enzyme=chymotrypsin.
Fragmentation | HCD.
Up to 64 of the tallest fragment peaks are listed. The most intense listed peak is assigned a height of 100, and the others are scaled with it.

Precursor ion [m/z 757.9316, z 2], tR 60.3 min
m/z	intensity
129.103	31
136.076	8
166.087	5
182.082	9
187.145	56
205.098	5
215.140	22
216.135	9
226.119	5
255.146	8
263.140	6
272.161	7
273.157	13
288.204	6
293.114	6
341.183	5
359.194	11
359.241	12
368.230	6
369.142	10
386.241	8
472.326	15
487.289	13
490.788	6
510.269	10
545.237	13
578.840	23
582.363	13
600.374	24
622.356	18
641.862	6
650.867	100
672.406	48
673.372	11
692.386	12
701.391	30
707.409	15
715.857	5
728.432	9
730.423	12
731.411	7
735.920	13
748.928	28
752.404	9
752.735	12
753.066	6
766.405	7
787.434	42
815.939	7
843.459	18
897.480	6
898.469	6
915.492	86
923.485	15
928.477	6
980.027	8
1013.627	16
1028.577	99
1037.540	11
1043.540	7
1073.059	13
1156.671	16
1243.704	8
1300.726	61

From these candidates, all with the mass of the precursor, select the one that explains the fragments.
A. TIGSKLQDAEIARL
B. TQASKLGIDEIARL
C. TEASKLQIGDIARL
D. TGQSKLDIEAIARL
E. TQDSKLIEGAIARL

Choice A (TIGSKLQDAEIARL).

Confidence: 0.99
Peak assignments: {"288.20": "y2", "359.24": "y3", "472.33": "y4", "672.41": "y6", "787.43": "y7", "915.49": "y8", "1028.58": "y9", "1156.67": "y10", "578.84": "y10 2+", "1243.70": "y11", "622.36": "y11 2+", "1300.73": "y12", "650.87": "y12 2+", "707.41": "y13 2+", "215.14": "b2", "272.16": "b3", "359.19": "b4", "487.29": "b5", "600.37": "b6", "728.43": "b7", "843.46": "b8", "1043.54": "b10", "692.39": "b13 2+", "898.47": "y8-NH3", "641.86": "y12-H2O 2+", "341.18": "b4-H2O", "582.36": "b6-H2O", "187.15": "a2", "748.93": "prec-H2O 2+", "216.14": "internal-SK", "255.15": "internal-GSK-H2O", "273.16": "internal-GSK", "386.24": "internal-IGSK"}